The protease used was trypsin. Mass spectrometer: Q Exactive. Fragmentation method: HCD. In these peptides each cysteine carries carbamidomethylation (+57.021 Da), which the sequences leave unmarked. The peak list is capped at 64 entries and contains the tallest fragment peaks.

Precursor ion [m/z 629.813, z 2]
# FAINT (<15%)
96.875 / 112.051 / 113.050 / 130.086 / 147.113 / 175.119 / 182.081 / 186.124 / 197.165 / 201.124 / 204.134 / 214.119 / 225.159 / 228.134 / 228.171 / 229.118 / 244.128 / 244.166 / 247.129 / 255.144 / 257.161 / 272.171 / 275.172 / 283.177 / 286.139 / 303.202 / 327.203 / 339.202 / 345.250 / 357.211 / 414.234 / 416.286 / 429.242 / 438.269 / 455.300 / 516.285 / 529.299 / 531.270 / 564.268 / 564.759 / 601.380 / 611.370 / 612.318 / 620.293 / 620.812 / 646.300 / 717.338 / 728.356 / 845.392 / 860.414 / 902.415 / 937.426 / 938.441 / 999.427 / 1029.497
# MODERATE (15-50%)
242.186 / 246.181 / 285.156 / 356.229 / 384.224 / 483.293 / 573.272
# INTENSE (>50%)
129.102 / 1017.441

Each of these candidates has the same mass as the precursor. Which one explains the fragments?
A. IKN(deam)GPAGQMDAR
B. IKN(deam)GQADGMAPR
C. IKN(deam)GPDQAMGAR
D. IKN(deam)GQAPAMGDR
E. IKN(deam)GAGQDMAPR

B
Matched b and y fragment ions: 9 for A, 13 for B, 8 for C, 10 for D and 10 for E.

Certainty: confident
Labelled peaks: y(1) = 175.119, y(2) = 272.171, y(5) = 531.270, y(6) = 646.300, y(7) = 717.338, y(8) = 845.392, y(9) = 902.415, y(10) = 1017.441, y(11)++ = 573.272, b(2) = 242.186, b(3) = 357.211, b(4) = 414.234, b(7) = 728.356, y(2)-NH3 = 255.144, y(10)-H2O = 999.427, y(11)-H2O++ = 564.268, y(11)-NH3++ = 564.759, b(2)-NH3 = 225.159, b(3)-H2O = 339.202, p-H2O++ = 620.812